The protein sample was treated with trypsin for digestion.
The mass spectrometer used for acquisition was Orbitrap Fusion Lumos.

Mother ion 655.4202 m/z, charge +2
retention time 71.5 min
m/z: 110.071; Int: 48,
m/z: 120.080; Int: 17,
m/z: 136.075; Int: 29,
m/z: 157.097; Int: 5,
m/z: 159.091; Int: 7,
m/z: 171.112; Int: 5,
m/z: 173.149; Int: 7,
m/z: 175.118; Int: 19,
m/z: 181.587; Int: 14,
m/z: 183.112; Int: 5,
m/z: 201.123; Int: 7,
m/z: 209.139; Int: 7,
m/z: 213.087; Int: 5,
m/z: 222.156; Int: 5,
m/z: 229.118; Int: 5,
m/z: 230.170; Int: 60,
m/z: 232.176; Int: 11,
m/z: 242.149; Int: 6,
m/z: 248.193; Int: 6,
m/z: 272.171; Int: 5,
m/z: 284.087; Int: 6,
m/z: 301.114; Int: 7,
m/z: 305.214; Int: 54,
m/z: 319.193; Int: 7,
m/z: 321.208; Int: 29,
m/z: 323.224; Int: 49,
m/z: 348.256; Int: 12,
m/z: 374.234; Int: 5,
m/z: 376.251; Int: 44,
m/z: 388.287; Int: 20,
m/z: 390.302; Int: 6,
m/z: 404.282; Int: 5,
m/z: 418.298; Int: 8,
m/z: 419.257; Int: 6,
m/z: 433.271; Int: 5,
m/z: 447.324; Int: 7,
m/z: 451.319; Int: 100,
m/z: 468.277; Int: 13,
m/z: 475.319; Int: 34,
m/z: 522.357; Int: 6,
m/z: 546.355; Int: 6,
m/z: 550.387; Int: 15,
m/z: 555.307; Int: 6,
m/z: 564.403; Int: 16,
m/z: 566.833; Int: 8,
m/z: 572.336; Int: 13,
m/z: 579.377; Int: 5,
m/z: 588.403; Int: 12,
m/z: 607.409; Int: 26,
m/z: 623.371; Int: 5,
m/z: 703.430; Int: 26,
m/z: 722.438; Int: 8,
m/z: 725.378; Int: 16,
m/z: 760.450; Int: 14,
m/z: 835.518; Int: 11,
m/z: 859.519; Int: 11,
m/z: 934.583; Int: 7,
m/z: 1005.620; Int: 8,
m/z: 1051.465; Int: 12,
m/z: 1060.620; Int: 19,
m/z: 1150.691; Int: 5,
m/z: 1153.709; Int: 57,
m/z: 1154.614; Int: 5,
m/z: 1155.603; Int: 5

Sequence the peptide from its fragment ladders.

Charge 2+ and m/z 655.4202 put the neutral mass of the precursor at 1308.826 Da.

y-ion ladder, read starting at the C-terminus, from H2O plus a proton (19.018):
y1 451.319: +432.301 = K(+304.21)
y2 550.387: +99.068 = V
y3 607.409: +57.022 = G
y4 722.438: +115.029 = D
y5 835.518: +113.080 = L/I
y6 934.583: +99.065 = V
Spacing between the final y ion and MH+: 375.25 = A with the terminal +304.21

b ions: N-terminus first, starting mass one proton (1.007):
b1 376.251: +375.244 = A with the terminal +304.21
b2 475.319: +99.068 = V
b3 588.403: +113.084 = L/I
b4 703.430: +115.027 = D
b5 760.450: +57.020 = G
b6 859.519: +99.069 = V
From the final b ion to the whole peptide (MH+ minus water): 432.30 = K(+304.21)

The matched peptide is [TMTpro]-AVLDGVK[TMTpro], calculated mass 1308.826 Da. The ladders do not distinguish L from I.

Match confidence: very high
Explained peaks:
- tag ion, 305.214
- a1, 348.256
- b1, 376.251
- a2, 447.324
- y1, 451.319
- b2, 475.319
- y2, 550.387
- b3, 588.403
- y3, 607.409
- b4, 703.430
- y4, 722.438
- b5, 760.450
- y5, 835.518
- b6, 859.519
- y6, 934.583